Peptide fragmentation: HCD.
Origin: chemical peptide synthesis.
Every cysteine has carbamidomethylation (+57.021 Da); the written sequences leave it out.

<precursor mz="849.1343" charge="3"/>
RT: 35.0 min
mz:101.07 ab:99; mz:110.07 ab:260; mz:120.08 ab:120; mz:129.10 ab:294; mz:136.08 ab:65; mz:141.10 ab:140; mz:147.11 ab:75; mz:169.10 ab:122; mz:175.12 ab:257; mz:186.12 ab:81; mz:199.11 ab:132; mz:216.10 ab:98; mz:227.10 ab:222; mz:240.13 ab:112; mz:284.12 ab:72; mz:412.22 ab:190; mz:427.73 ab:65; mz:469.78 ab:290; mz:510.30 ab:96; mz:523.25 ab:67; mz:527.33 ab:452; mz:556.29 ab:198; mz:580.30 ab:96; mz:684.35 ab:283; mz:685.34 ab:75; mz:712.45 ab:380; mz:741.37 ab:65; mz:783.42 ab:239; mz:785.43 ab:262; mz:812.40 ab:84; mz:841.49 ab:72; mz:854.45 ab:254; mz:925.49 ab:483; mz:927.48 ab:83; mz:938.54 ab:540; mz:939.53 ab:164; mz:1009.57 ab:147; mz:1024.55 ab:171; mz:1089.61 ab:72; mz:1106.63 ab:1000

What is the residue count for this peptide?
Residues: 25.

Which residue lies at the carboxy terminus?
R, arginine.

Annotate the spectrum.
175.12 = y1 +R, 527.33 = y5, 712.45 = y7 +GK, 841.49 = y8 +E, 938.54 = y9 +P, 469.78 = y9(2+), 1009.57 = y10 +A, 1106.63 = y11 +P, 556.29 = b5, 684.35 = b6 +Q, 783.42 = b7 +V, 854.45 = b8 +A, 427.73 = b8(2+), 925.49 = b9 +A, 1024.55 = b10 +V, 510.30 = y5-17, 1089.61 = y11-17, 141.10 = internal-PA-28, 169.10 = internal-PA, 186.12 = internal-GK, 199.11 = internal-PE-28, 216.10 = internal-SQ, 227.10 = internal-PE, 240.13 = internal-PAA, 284.12 = internal-PEG, 412.22 = internal-PEGK, 101.07 = immonium Q, 110.07 = immonium H, 120.08 = immonium F

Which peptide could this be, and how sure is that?
IFSHAQVAAVSSQLPAPEGKPAALR
Posterior probability: 99%
Other candidates: nothing close

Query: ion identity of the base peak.
The signal at m/z 1106.63 is annotated y11: the last 11 residues (PAPEGKPAALR), charge 1+.

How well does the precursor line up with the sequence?
Calculation gives m/z 849.1344, hence an error of -0.1 ppm.